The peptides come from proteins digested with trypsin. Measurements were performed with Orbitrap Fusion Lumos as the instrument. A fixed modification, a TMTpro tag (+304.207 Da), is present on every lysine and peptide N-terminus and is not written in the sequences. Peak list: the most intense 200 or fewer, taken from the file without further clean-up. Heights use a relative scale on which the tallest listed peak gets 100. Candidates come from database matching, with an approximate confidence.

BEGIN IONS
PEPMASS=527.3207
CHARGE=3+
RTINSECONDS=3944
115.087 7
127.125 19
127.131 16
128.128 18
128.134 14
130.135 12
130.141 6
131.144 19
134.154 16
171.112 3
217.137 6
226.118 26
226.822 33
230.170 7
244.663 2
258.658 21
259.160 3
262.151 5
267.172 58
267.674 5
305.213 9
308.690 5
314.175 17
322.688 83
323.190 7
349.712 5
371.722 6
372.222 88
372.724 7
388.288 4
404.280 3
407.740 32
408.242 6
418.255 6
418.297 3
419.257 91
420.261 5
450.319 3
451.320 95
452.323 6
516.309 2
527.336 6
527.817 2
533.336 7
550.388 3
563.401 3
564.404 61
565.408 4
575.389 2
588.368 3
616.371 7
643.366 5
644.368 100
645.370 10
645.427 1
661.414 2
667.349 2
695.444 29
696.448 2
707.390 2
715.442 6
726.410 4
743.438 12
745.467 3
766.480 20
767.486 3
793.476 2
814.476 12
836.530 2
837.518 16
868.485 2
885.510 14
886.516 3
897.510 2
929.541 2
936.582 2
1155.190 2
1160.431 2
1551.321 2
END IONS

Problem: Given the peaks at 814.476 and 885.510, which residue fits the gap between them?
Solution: They sit 71.034 apart, and that matches alanine (A) (residue mass 71.037).

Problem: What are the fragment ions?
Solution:
451.320 y(1)
564.404 y(2)
695.444 y(3)
766.480 y(4)
837.518 y(5)
936.582 y(6)
419.257 b(1)
516.309 b(2)
644.368 b(3)
743.438 b(4)
814.476 b(5)
885.510 b(6)
726.410 b(4)-NH3
868.485 b(6)-NH3
616.371 a(3)
715.442 a(4)
171.112 int VA
226.118 int PQ
305.213 intact tag
127.125 tag reporter
127.131 tag reporter
128.128 tag reporter
128.134 tag reporter
130.135 tag reporter
130.141 tag reporter
131.144 tag reporter
134.154 tag reporter
420.261 b(1) iso1
452.323 y(1) iso1
565.408 y(2) iso1
645.370 b(3) iso1
696.448 y(3) iso1
767.486 y(4) iso1
886.516 b(6) iso1

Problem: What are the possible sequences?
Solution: NPQVAAMLK (confident)

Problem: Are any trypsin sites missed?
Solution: Missed cleavages: none.